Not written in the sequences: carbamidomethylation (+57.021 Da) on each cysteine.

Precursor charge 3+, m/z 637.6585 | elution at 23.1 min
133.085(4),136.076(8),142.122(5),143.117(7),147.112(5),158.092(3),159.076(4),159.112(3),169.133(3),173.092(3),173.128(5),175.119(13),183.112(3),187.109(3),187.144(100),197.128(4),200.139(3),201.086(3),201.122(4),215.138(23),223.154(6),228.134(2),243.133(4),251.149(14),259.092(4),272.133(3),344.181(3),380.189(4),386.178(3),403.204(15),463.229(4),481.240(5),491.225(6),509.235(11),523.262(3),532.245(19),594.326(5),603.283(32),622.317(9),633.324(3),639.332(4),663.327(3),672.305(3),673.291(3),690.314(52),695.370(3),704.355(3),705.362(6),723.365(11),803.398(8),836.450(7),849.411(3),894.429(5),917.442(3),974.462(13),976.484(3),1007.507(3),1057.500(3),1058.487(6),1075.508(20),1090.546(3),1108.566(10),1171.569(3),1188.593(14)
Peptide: TLEELHLTGNLSAENNR (confidence 99%)
Calculated mass: 1909.9494 Da
Error: +2.2 ppm
Order not fixed by the main ion series: T1-L2, E4-L5
Assigned peaks:
158.092 y1-NH3
159.076 TG internal
173.092 AE-CO internal
173.128 LS-CO internal
175.119 y1
183.112 LS-H2O internal
187.144 a2
197.128 b2-H2O
200.139 NL-CO internal
201.086 AE internal
201.122 LS internal
215.138 b2
223.154 LH-CO internal
228.134 NL internal
243.133 LE internal
251.149 LH internal
259.092 EE internal
272.133 y2-NH3
344.181 b3
380.189 ELH internal
386.178 y3-NH3
403.204 y3
509.235 EELH internal
523.262 y14³⁺
532.245 y4
603.283 y5
663.327 y12²⁺
672.305 y6-H2O
673.291 y6-NH3
690.314 y6
695.370 a6
723.365 b6
803.398 y7
836.450 b7
917.442 y8
974.462 y9
1057.500 y10-H2O
1058.487 y10-NH3
1075.508 y10
1090.546 b10-H2O
1108.566 b10
1171.569 y11-NH3
1188.593 y11

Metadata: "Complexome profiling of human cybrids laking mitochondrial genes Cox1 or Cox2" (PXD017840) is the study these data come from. The material is from Homo sapiens. Digestion was done with trypsin. Instrument: Q Exactive; fragmentation: HCD.